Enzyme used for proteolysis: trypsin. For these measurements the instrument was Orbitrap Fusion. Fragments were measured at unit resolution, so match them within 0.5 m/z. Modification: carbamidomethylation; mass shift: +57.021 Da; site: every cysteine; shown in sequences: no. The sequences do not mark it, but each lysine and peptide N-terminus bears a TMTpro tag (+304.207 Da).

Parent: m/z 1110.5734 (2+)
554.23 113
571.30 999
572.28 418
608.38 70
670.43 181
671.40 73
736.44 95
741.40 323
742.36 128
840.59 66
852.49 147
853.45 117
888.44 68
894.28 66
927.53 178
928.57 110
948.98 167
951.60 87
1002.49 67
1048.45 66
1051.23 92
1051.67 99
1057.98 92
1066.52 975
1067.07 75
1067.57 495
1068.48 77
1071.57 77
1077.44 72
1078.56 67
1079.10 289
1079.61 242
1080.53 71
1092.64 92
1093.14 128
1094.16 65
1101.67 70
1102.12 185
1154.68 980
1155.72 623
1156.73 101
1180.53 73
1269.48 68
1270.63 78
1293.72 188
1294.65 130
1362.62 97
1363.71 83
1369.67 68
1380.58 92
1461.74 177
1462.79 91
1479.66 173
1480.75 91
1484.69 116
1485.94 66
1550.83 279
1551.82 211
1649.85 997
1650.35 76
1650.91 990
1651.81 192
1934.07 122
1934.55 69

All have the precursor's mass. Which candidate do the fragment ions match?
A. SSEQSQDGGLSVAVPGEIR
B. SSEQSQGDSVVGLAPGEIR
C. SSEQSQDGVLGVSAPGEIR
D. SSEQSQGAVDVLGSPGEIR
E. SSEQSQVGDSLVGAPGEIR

The answer is SSEQSQDGGLSVAVPGEIR, option A.

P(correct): 99%
Fragment annotation:
554.23	y5-NH3
571.30	y5
572.28	y5 13C
608.38	b3
670.43	y6
671.40	y6 13C
736.44	b4
741.40	y7
742.36	y7 13C
840.59	y8
927.53	y9
928.57	y9 13C
951.60	b6
1048.45	b7-H2O
1066.52	b7
1079.61	y11-H2O
1101.67	parent-H2O²⁺
1154.68	y12
1155.72	y12 13C
1180.53	b9
1293.72	b10
1294.65	b10 13C
1362.62	b11-H2O
1363.71	b11-H2O 13C
1380.58	b11
1461.74	b12-H2O
1462.79	b12-H2O 13C
1479.66	b12
1480.75	b12 13C
1484.69	y15
1550.83	b13
1551.82	b13 13C
1649.85	b14